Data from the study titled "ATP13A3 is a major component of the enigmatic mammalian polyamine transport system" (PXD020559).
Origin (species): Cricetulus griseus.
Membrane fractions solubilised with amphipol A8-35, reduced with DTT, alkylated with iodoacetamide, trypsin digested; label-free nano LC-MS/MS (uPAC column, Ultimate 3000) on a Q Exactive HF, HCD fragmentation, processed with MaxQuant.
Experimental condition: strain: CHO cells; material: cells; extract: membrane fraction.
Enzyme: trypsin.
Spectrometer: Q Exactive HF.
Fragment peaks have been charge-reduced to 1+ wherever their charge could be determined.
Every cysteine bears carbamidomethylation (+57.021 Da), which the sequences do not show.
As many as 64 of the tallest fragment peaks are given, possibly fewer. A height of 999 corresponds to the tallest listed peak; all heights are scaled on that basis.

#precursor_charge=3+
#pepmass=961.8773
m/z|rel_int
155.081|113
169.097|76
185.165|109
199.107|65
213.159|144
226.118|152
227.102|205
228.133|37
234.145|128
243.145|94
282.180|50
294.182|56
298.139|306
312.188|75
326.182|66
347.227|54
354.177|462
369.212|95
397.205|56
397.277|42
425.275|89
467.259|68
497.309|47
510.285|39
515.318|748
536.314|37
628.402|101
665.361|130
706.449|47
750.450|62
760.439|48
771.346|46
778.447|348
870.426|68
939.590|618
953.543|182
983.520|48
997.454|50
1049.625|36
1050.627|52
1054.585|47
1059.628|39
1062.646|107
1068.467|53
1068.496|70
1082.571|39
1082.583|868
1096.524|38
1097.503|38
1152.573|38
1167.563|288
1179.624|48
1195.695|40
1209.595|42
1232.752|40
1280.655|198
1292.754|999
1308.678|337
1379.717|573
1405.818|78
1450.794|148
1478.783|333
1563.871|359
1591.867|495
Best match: VLVQVREEEPEAVLPGAQPTLIPAISK (very high)
Error: -0.6 ppm; Cleavages seen: 13 of 26; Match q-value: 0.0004; Precursor neutral mass: 2882.610 Da
Annotation: 1292.754 = y13+; 1082.583 = b9+; 515.318 = y5+; 939.590 = y9+; 1379.717 = b12+; 1591.867 = b14+; 354.177 = int(PGAQ); 1563.871 = a14+; 1308.678 = b11+; 1478.783 = b13+; 298.139 = int(PEA); 227.102 = int(EP); 953.543 = b8+; 226.118 = int(QP); 1450.794 = a13+; 213.159 = b2+; 234.145 = y2+; 155.081 = int(PG); 185.165 = a2+; 628.402 = y6+; 369.212 = int(PAIS); 425.275 = int(PTLI); 169.097 = int(PA); 199.107 = int(PT); 397.205 = int(PEAV); 347.227 = y3+; 1050.627 = y10-NH3+; 282.180 = int(IPA); 1054.585 = a9+; 497.309 = y5-H2O+; 1195.695 = y12+; 228.133 = int(VQ); 1049.625 = y10-H2O+